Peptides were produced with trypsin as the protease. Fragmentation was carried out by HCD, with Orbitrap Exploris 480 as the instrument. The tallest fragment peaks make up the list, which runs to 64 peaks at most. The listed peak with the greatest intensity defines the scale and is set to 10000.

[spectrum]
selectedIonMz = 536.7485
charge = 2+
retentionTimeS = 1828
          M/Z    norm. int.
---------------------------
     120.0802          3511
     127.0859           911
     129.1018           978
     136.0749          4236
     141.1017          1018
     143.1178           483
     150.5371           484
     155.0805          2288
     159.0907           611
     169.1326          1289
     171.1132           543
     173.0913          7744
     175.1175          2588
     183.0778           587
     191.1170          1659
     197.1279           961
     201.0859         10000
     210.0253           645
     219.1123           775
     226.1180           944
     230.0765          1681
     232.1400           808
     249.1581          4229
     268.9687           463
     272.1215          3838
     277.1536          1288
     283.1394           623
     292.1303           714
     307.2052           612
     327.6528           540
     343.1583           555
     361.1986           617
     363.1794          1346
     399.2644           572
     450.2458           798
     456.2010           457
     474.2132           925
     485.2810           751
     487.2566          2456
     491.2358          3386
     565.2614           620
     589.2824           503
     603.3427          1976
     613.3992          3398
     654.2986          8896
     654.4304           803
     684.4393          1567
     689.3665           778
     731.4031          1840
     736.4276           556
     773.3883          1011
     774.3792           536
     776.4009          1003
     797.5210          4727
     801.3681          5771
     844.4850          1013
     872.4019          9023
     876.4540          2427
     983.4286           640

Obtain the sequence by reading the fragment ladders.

The precursor ion at m/z 536.7485 carries charge 2+, so its neutral mass is 1071.482 Da.

The y-ion series, read from the C-terminus, with a start of 19.018 (water plus a proton):
y1 175.1175: +156.0997 = R
y2 232.1400: +57.0225 = G
y3 363.1794: +131.0394 = M
y4 491.2358: +128.0564 = Q
y5 654.2986: +163.0628 = Y
y6 801.3681: +147.0695 = F
y7 872.4019: +71.0338 = A
Delta mass, final y ion to intact peptide (MH+): 200.09 = perhaps A + E (order unknown)

Take a proton (1.007) as the start and read the b series from the N-terminus:
b2 201.0859: +200.0786 = perhaps A + E (order unknown)
b3 272.1215: +71.0356 = A

Putting the steps together: <200.0786>AFYQMGR. This is not a full sequence.

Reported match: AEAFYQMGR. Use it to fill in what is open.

Gap 200.0786 -> AE (200.080)
Calculated mass 1071.481 Da; observed 1071.482 Da.

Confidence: very strong, 99%
What each peak is: 175.1175 -> y1 +R, 232.1400 -> y2 +G, 363.1794 -> y3 +M, 491.2358 -> y4 +Q, 654.2986 -> y5 +Y, 327.6528 -> y5 2+, 801.3681 -> y6 +F, 872.4019 -> y7 +A, 201.0859 -> b2 +AE, 272.1215 -> b3 +A, 474.2132 -> y4-NH3, 983.4286 -> y8-H2O, 183.0778 -> b2-H2O, 173.0913 -> a2, 191.1170 -> internal-AF-CO, 219.1123 -> internal-AF, 120.0802 -> imm F, 136.0749 -> imm Y